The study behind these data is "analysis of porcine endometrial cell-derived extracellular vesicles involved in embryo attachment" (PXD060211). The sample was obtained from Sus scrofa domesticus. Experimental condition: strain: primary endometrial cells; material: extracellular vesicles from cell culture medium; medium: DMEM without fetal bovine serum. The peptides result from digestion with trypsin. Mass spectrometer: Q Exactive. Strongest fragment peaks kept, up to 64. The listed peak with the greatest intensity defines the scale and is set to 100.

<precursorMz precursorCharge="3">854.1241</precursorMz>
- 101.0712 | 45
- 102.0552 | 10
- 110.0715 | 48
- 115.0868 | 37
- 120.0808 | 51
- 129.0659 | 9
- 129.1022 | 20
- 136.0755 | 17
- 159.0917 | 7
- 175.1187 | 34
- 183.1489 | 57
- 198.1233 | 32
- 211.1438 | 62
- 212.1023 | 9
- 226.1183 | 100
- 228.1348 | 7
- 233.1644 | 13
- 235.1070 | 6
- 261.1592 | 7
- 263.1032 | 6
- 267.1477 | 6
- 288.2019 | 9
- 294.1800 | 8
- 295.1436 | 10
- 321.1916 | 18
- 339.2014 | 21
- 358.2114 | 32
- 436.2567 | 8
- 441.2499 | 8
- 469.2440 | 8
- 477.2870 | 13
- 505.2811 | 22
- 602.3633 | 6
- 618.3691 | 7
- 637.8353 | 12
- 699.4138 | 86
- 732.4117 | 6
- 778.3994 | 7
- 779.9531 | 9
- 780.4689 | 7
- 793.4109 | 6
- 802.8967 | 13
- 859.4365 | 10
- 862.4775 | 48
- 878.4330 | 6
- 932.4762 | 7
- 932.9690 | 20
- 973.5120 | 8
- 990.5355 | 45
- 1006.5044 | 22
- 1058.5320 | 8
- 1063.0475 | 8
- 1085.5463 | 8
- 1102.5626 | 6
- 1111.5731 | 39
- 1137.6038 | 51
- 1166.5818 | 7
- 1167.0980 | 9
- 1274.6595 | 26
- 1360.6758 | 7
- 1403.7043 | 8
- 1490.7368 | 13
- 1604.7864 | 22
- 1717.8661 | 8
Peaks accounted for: 226.12 (PQ internal), 699.41 (y6), 211.14 (b2), 183.15 (a2), 120.08 (imm. F), 1137.60 (y9), 110.07 (imm. H), 862.48 (y7), 990.54 (y8), 101.07 (imm. Q), 1111.57 (y18^2), 175.12 (y1), 198.12 (PQ-CO internal), 358.21 (PLF internal), 1274.66 (y10), 505.28 (PLFF internal), 1006.50 (y16^2), 1604.79 (y13), 339.20 (b3), 932.97 (y15^2), 321.19 (b3-H2O), 136.08 (imm. Y), 1490.74 (y12), 233.16 (LF-CO internal), 802.90 (y13^2), 637.84 (y10^2), 859.44 (y14^2), 295.14 (FF internal), 102.06 (imm. E), 288.20 (y2), 1167.10 (y19-NH3^2), 1063.05 (y17^2), 1403.70 (y11), 973.51 (y8-NH3), 1717.87 (y14), 436.26 (b4), 261.16 (LF internal), 228.13 (IN internal), 267.15 (FF-CO internal), 1102.56 (y18-H2O^2), 732.41 (PLFFIN internal), 602.36 (y5)
Candidate peptides:
* IPQPLFFINSEHFQYPSNILR | 90%
Modified residues: none; Formula: C122H178N30O31; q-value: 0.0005; Organism: Sus scrofa; Observed mass: 2559.350 Da